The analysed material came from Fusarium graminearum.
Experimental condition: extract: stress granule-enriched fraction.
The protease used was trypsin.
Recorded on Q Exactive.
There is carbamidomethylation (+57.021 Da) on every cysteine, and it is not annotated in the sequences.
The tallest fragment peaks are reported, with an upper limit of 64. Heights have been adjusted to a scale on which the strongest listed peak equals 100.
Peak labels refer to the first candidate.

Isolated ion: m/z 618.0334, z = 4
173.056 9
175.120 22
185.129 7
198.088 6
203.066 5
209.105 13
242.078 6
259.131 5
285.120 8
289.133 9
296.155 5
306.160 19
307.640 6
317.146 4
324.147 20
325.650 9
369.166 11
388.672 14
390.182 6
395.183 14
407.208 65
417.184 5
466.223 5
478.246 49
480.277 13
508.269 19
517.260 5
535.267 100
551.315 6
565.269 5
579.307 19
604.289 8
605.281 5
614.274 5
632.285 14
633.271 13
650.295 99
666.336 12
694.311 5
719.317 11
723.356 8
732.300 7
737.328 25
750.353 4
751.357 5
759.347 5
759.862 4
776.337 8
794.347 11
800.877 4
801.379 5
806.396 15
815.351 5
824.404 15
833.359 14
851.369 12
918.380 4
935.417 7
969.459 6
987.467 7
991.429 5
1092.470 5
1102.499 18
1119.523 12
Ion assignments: 175.120 [y1+]; 306.160 [y2+]; 407.208 [y3+]; 478.246 [y4+]; 535.267 [y5+]; 650.295 [y6+]; 325.650 [y6++]; 737.328 [y7+]; 369.166 [y7++]; 794.347 [y8+]; 851.369 [y9+]; 185.129 [b2+]; 508.269 [b4+]; 579.307 [b5+]; 666.336 [b6+]; 723.356 [b7+]; 824.404 [b8+]; 987.467 [b9+]; 1102.499 [b10+]; 289.133 [y2-NH3+]; 390.182 [y3-NH3+]; 517.260 [y5-H2O+]; 259.131 [y5-H2O++]; 632.285 [y6-H2O+]; 633.271 [y6-NH3+]; 719.317 [y7-H2O+]; 776.337 [y8-H2O+]; 388.672 [y8-H2O++]; 833.359 [y9-H2O+]; 417.184 [y9-H2O++]; 991.429 [y11-H2O+]; 1092.470 [y12-H2O+]; 806.396 [b8-H2O+]; 969.459 [b9-H2O+]; 750.353 [b14-H2O++]; 800.877 [b15-H2O++]; 173.056 [internal N[+0.9840]G]; 203.066 [internal SN[+0.9840]]; 209.105 [internal HA]; 317.146 [internal ASGT]; 324.147 [internal WH]; 395.183 [internal AWH]; 466.223 [internal AWHA]; 801.379 [b15-H2O++ M+1]
Match: LAWHASGTYDKETGTGGSN[+0.9840]GATMR - confident, 99%
Mass error: +0.7 ppm
Cleavages seen: 17 of 23
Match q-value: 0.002
Protein match: Cytochrome c peroxidase, mitochondrial (CCP1, Q4ING3)
Protein positions: 113-136
Taxon: Gibberella zeae
Measured neutral mass: 2468.104 Da
Residues whose order the peaks leave open: L1-A2, W3-H4, K11-T15